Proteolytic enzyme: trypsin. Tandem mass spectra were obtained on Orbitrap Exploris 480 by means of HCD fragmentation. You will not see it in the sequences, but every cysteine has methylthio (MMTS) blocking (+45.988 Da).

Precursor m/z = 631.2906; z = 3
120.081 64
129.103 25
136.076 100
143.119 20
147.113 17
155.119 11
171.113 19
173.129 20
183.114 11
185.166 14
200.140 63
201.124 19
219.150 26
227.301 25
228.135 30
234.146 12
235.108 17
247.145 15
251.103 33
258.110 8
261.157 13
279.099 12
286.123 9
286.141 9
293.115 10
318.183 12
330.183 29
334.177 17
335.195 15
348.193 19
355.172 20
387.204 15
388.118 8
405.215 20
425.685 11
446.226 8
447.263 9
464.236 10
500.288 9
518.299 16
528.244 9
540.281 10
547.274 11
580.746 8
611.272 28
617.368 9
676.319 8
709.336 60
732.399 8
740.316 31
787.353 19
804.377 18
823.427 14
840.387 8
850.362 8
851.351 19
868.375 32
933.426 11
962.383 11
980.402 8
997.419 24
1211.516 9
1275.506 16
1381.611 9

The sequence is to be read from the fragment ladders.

The precursor's neutral mass is 1890.850 Da, given m/z 631.2906 and charge 3+.

y series, read from the C-terminus, starting from water plus a proton (19.018):
y1 147.113: +128.095 = K
y2 234.146: +87.033 = S
y3 335.195: +101.049 = T
y4 464.236: +129.041 = E
y5 611.272: +147.036 = M(+15.99)
y6 740.316: +129.044 = E
y7 868.375: +128.059 = Q
y8 997.419: +129.044 = E
y10 1275.506: +278.087 = a mass that would fit D + Y, or M + M(+15.99)
From the end of the y ladder to the whole peptide (MH+): 616.35 = a gap, not read here

b series, read from the N-terminus, beginning at a proton (1.007):
b2 201.124: +200.117 = a mass that would fit L/I + S, or T + V
b3 348.193: +147.069 = F
b4 447.263: +99.070 = V
b5 518.299: +71.036 = A
b6 617.368: +99.069 = V
b7 732.399: +115.031 = D

Across the two ladders, b 732.399 to the complement of y 997.419: 163.05 = Y

Partial sequence: [200.117]FVAVDYEQEM[Oxidation]ETSK.

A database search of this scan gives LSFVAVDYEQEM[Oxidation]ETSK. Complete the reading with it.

LS weighs 200.116, for the gap of 200.117.
Whole peptide: calculated 1890.856 Da, measured 1890.850.

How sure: high
Explained peaks: 120.081 [Imm-F] | 129.103 [y1-H2O] | 136.076 [Imm-Y] | 143.119 [int(VA-CO)] | 147.113 [y1] | 171.113 [int(VA)] | 173.129 [a2] | 183.114 [b2-H2O] | 201.124 [b2] | 219.150 [int(FV-CO)] | 234.146 [y2] | 235.108 [int(SF)] | 247.145 [int(FV)] | 251.103 [int(DY-CO)] | 258.110 [int(EQ)] | 279.099 [int(DY)] | 286.141 [int(AVD)] | 293.115 [int(YE)] | 318.183 [int(FVA)] | 330.183 [b3-H2O] | 334.177 [int(SFV)] | 335.195 [y3] | 348.193 [b3] | 405.215 [int(SFVA)] | 425.685 [y7-H2O 2+] | 446.226 [y4-H2O] | 447.263 [b4] | 464.236 [y4] | 500.288 [b5-H2O] | 518.299 [b5] | 547.274 [y5-CH4SO] | 580.746 [y9 2+] | 611.272 [y5] | 617.368 [b6] | 676.319 [y6-CH4SO] | 732.399 [b7] | 740.316 [y6] | 804.377 [y7-CH4SO] | 850.362 [y7-H2O] | 851.351 [y7-NH3] | 868.375 [y7] | 933.426 [y8-CH4SO] | 997.419 [y8] | 1211.516 [y10-CH4SO] | 1275.506 [y10] | 1381.611 [y12-CH4SO]